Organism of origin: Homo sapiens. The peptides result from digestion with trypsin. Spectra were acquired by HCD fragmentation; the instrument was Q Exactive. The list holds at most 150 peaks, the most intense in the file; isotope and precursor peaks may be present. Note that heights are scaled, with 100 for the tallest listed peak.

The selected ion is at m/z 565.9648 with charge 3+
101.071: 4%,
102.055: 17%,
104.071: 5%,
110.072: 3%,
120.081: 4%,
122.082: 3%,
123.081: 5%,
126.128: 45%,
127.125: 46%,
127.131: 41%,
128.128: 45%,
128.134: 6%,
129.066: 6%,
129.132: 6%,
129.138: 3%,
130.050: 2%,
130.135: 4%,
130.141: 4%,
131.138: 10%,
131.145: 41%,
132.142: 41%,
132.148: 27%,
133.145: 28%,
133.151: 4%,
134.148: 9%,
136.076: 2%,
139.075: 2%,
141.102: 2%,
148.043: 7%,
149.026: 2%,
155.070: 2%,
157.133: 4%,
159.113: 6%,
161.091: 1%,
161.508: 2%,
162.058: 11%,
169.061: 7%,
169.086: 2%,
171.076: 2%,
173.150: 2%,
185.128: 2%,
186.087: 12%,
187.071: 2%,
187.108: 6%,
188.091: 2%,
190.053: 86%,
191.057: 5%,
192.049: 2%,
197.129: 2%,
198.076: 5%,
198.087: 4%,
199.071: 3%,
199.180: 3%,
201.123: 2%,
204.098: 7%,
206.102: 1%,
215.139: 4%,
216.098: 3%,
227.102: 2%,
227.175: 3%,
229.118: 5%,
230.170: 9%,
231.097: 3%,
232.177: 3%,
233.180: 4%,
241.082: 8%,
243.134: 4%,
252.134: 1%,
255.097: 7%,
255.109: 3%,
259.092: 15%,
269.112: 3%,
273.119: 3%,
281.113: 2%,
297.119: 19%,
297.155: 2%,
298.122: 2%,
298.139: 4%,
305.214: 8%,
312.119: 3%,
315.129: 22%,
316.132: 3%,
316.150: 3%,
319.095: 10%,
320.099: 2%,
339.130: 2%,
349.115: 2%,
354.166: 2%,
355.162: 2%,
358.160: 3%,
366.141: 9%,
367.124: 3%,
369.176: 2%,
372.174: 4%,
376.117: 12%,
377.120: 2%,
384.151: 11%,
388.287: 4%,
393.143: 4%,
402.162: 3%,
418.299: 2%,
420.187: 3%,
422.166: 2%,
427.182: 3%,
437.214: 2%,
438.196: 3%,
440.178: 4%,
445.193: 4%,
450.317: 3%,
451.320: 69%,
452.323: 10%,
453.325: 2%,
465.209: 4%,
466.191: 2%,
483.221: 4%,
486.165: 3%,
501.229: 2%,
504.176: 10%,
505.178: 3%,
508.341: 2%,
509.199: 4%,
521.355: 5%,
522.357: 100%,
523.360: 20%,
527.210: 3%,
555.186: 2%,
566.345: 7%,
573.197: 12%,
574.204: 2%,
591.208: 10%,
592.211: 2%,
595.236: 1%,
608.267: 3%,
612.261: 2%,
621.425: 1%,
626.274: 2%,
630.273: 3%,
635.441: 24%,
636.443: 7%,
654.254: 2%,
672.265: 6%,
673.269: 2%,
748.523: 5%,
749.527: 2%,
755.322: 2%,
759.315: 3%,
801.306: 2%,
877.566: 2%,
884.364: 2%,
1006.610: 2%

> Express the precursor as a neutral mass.
The neutral mass is 1694.873 Da, from (m/z − 1.00728) × 3.

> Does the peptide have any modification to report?
Yep: acetylation on the N-terminus, oxidation on M1 and a TMTpro tag on K12.

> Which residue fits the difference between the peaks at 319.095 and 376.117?
Between the peaks lies a gap of 57.022, matching glycine (G), for which the residue mass is 57.021.

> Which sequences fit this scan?
(+42.01)-M(+15.99)EGQSVEELLAK(+304.21)
Probability correct: 0.99

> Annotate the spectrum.
immonium Q (101.071), immonium E (102.055), reporter (126.128), reporter (127.125), reporter (127.131), reporter (128.128), reporter (128.134), reporter (129.132), reporter (129.138), reporter (130.135), reporter (130.141), reporter (131.138), reporter (131.145), reporter (132.142), reporter (132.148), reporter (133.145), reporter (133.151), reporter (134.148), internal LA-CO (157.133), internal SV-CO (159.113), a1 (162.058), internal EG-H2O (169.061), internal LA (185.128), internal GQ (186.087), internal EG (187.071), internal SV (187.108), b1 (190.053), b1 isotope (191.057), internal QS-H2O (198.087), internal LL-CO (199.180), internal VE-CO (201.123), internal EL-CO (215.139), internal QS (216.098), internal LL (227.175), internal VE (229.118), internal EE-CO (231.097), internal EE-H2O (241.082), internal EL (243.134), b2-CH4SO (255.097), internal GQS-H2O (255.109), internal EE (259.092), internal GQS (273.119), internal EGQ-H2O (297.119), internal EGQ-H2O isotope (298.122), internal SVE-H2O (298.139), whole tag (305.214), b3-CH4SO (312.119), internal EGQ (315.129), internal EGQ isotope (316.132), internal SVE (316.150), b2 (319.095), b2 isotope (320.099), internal EEL-H2O (354.166), internal VEE (358.160), internal EEL (372.174), b3 (376.117), b3 isotope (377.120), internal EGQS (402.162), b4-CH4SO (440.178), internal SVEE (445.193), y1 (451.320), y1 isotope (452.323), y1 2nd isotope (453.325), b4-H2O (486.165), b4 (504.176), b4 isotope (505.178), y2 (522.357), y2 isotope (523.360), b5-CH4SO (527.210), b5-H2O (573.197), b5-H2O isotope (574.204), b5 (591.208), b5 isotope (592.211), b6-CH4SO (626.274), y3 (635.441), y3 isotope (636.443), b6-H2O (672.265), b6-H2O isotope (673.269), y4 (748.523), y4 isotope (749.527), b7-CH4SO (755.322), b7-H2O (801.306), y5 (877.566), b8-CH4SO (884.364), y6 (1006.610)

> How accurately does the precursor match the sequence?
The computed m/z is 565.9647; the error is therefore +0.3 ppm.

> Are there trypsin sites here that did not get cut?
There are none.

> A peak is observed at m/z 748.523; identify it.
The ion at m/z 748.523 is y4, corresponding to the last 4 residues (LLAK), charge 1+.